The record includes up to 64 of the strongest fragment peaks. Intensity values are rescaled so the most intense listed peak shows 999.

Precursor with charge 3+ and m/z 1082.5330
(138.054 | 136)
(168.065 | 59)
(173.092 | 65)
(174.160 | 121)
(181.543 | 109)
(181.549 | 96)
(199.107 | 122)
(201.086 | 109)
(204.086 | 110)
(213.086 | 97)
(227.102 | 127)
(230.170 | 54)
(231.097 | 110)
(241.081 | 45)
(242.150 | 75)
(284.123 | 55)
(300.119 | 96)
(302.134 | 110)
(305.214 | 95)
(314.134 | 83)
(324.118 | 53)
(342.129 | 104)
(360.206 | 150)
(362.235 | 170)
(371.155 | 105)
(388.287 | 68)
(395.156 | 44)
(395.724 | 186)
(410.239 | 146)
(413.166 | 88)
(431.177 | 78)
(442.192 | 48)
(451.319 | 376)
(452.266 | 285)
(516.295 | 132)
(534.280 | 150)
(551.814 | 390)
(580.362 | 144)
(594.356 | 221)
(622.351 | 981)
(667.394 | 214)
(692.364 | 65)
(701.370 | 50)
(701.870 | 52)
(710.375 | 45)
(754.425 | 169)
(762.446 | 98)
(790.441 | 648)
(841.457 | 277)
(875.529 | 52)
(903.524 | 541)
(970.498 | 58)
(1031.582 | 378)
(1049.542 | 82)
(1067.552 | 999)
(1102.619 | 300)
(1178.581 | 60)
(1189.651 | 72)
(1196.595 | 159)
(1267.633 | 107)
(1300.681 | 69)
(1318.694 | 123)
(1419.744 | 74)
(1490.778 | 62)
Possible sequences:
- (tmtpro)-GPYPALQASETAEETEAEPESSSEK(tmtpro), 0.99
Mods: a TMTpro tag on the N-terminus and a TMTpro tag on K25
Chemical formula: C126[13C]14H219N29[15N]4O54
Calculated mass: 3244.5756 Da
Mass error: +0.5 ppm
Explained intensity: 74%
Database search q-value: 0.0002
From protein: Triacylglycerol hydrolase DDHD2 (Ddhd2, Q80Y98)
Residues: 593-617
Protein's organism: Mus musculus
Neutral mass: 3244.577 Da
Peaks accounted for: 173.092 is int. TA, 199.107 is int. EP-CO, 201.086 is int. AE, 213.086 is int. ET-H2O, 227.102 is int. EP, 231.097 is int. ET, 242.150 is int. LQ, 284.123 is int. ETA-H2O, 302.134 is int. ETA, 305.214 is intact tag, 314.134 is int. PES, 362.235 is b1, 410.239 is int. PALQ, 431.177 is int. ETAE, 451.319 is y1, 534.280 is y7 2+, 580.362 is y2, 594.356 is a3, 622.351 is b3, 667.394 is y3, 754.425 is y4, 762.446 is a5, 790.441 is b5, 841.457 is y5, 875.529 is a6, 903.524 is b6, 970.498 is y6, 1031.582 is b7, 1049.542 is y7-H2O, 1067.552 is y7, 1102.619 is b8, 1178.581 is y8-H2O, 1189.651 is b9, 1196.595 is y8, 1267.633 is y9, 1300.681 is b10-H2O, 1318.694 is b10, 1419.744 is b11, 1490.778 is b12

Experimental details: This one is from Mus musculus. Sample conditions: material: cerebellum; tmt mix: wild type and Fmr1 knockout. Digest: trypsin. Instrument: Orbitrap Eclipse (fragmentation by HCD).